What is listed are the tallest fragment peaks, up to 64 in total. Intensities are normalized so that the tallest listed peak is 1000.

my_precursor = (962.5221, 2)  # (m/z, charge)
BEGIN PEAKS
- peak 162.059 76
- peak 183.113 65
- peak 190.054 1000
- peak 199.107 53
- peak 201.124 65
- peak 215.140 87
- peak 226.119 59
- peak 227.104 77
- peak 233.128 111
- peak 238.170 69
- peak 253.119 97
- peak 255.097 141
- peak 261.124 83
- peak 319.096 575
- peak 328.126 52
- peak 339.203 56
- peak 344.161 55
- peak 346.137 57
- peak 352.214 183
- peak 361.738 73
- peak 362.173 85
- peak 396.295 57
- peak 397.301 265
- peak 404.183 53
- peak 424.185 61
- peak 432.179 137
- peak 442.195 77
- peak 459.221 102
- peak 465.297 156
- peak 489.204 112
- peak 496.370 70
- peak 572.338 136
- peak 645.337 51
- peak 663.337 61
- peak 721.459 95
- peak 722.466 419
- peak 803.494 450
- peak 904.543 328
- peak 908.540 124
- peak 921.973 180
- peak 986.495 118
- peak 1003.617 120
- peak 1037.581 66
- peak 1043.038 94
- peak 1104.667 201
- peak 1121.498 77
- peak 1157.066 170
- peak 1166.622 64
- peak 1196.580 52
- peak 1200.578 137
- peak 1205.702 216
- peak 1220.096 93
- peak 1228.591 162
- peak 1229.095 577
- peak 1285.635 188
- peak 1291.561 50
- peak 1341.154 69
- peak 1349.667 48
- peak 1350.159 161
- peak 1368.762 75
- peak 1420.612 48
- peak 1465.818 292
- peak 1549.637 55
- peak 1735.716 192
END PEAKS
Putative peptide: LSGSNPYTTVTPQIINSK[+4.0251]
Confidence in the match: 0.99
Chemical formula: C84H134[2H]4N22O29
Calculated monoisotopic mass: 1923.0251 Da
Matched intensity: 30%
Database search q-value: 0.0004
Protein: Alpha-actinin-4 (ACTN4, O43707)
Species: Homo sapiens
Explained peaks: b2-H2O = 183.113; b2 = 201.124; y2 = 238.170; int(PQI) = 339.203; int(PYT-H2O) = 344.161; int(SGSN) = 346.137; y3 = 352.214; int(PYT) = 362.173; b5-NH3 = 442.195; b5 = 459.221; y4 = 465.297; int(PYTTVT) = 663.337; y7 = 803.494; y8 = 904.543; y9 = 1003.617; y10 = 1104.667; b12-H2O = 1200.578; y11 = 1205.702; y12 = 1368.762; y13 = 1465.818

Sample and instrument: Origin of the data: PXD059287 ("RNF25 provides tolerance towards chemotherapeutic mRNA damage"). Biological source: Homo sapiens. Proteins were subjected to digestion with trypsin. Acquisition: HCD on Q Exactive Plus.